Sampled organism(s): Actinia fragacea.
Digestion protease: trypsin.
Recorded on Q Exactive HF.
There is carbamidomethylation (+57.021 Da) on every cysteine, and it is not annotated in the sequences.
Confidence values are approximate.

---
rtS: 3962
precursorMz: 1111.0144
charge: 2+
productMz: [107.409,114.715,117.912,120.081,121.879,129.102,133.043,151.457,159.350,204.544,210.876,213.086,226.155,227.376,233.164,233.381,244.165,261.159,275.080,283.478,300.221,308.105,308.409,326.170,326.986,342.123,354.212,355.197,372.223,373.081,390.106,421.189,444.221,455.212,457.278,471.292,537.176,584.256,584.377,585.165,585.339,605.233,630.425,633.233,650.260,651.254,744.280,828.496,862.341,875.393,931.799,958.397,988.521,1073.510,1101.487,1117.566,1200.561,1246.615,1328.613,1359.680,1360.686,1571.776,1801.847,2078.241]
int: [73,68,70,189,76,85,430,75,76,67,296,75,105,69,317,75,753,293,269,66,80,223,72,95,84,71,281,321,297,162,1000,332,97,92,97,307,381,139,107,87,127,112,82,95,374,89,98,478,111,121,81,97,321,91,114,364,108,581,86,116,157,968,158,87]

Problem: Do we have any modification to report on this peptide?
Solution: The answer is no.

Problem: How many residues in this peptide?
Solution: 18 residues long.

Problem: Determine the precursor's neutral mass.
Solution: 2220.014 Da. Working: subtract the proton mass 1.00728 from the m/z, then multiply by 2.

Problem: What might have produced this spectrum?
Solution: IFCNDPDIEECPFIVQPK - 99%

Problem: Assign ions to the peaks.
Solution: 390.11 CND internal, 1571.78 y13+, 244.17 y2+, 1246.62 y10+, 828.50 y7+, 133.04 C(cam) immonium, 537.18 FCND internal, 650.26 b5+, 1117.57 y9+, 421.19 b3+, 988.52 y8+, 355.20 y3-NH3+, 233.16 a2+, 471.29 y4+, 372.22 y3+, 261.16 b2+, 354.21 y3-H2O+, 275.08 CN internal, 308.11 FC internal, 120.08 F immonium, 1360.69 y11+ M+1, 584.26 PDIEE internal, 585.34 PFIVQ internal, 1359.68 y11+, 862.34 b7+, 584.38 y5+, 226.16 y2-H2O+, 744.28 PDIEEC internal, 457.28 PFIV internal, 958.40 b8-NH3+, 633.23 b5-NH3+, 326.17 PDI internal, 455.21 PDIE internal, 129.10 y1-H2O+, 213.09 DP internal

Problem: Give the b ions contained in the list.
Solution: b2, b3, b5 and b7.

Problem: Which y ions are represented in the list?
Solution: y2, y3, y4, y5, y7, y8, y9, y10, y11 and y13.